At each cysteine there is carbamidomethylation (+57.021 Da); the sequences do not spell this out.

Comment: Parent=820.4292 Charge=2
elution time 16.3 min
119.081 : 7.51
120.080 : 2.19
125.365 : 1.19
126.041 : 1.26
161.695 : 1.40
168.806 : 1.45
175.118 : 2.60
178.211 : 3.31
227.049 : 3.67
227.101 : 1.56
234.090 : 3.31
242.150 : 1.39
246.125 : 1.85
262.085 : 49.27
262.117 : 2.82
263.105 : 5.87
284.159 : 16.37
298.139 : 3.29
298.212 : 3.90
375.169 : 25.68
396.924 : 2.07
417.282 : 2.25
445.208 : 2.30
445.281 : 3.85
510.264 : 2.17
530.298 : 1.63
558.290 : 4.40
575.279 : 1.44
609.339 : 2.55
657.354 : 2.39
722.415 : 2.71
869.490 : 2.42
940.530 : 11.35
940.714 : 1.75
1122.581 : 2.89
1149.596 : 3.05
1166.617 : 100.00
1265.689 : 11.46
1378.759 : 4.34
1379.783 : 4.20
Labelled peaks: 120.080 = immonium F, 175.118 = y1, 227.101 = internal PE, 234.090 = a2, 262.085 = b2, 298.139 = internal PEA, 375.169 = b3, 445.208 = internal PEAF, 510.264 = y4, 558.290 = internal PEAFL, 609.339 = y5, 722.415 = y6, 869.490 = y7, 940.530 = y8, 1149.596 = y10-NH3, 1166.617 = y10, 1265.689 = y11, 1378.759 = y12
What it could be:
- TCIVPEAFLVFTSR | almost certain, 99%
Modifications: only the fixed ones | Molecular formula: C75H118N18O21S | Theoretical neutral mass: 1638.8440 Da | Share of listed intensity explained: 76% | Backbone bonds with an ion: 9 of 13 | Neutral mass: 1638.844 Da

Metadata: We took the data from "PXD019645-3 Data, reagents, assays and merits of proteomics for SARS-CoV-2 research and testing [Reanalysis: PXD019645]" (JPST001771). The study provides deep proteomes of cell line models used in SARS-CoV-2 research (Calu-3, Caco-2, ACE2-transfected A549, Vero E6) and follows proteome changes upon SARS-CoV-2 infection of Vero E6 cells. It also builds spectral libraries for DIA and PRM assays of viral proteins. The sample: material: cells. Protein cleavage by trypsin. MS used: Orbitrap Fusion Lumos.